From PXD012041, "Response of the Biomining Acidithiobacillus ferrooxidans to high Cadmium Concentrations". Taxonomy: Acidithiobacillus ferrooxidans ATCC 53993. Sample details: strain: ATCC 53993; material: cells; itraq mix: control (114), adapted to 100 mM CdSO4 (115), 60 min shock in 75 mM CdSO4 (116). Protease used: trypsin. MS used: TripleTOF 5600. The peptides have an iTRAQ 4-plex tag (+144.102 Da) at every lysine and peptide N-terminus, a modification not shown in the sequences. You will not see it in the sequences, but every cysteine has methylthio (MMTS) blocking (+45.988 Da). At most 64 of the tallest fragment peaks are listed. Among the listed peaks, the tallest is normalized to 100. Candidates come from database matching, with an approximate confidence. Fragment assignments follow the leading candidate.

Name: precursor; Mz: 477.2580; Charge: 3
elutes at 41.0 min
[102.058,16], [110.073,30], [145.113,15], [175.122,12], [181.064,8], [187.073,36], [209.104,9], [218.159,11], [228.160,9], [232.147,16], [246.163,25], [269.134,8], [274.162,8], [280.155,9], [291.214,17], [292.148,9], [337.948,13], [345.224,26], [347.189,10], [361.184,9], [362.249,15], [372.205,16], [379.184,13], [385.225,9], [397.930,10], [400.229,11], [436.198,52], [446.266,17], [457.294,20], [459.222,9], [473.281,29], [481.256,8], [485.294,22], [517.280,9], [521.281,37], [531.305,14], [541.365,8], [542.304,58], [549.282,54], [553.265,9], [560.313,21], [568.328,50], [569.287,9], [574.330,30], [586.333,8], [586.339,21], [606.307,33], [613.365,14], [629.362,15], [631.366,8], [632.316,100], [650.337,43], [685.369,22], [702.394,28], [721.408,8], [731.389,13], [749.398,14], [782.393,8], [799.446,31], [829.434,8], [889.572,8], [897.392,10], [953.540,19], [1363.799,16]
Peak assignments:
- y_1 +R, 175.122
- y_4 +TGL, 446.266
- y_6 +GA, 574.330
- y_7 +Q, 702.394
- y_8 +P, 799.446
- y_8++, 400.229
- b_2 +TV, 345.224
- b_3 +Q, 473.281
- b_4 +S, 560.313
- y_7-NH3, 685.369
- b_4-H2O, 542.304
- a_1, 218.159
Proposed peptides:
#1 TVQSAPQGATGLR (prob. 99%)
Modifications: only the fixed ones
Monoisotopic mass: 1428.7807 Da
Error: -19.9 ppm
Explained intensity: 24%
Backbone bonds with an ion: 8 of 12
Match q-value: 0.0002
Source protein: (Fe-S)-binding protein (DN052_04095, A0A2W1K704)
Protein positions: 64-76
Precursor neutral mass: 1428.752 Da
Residues the ladder does not order: T1-V2, G8-A9, T10-L12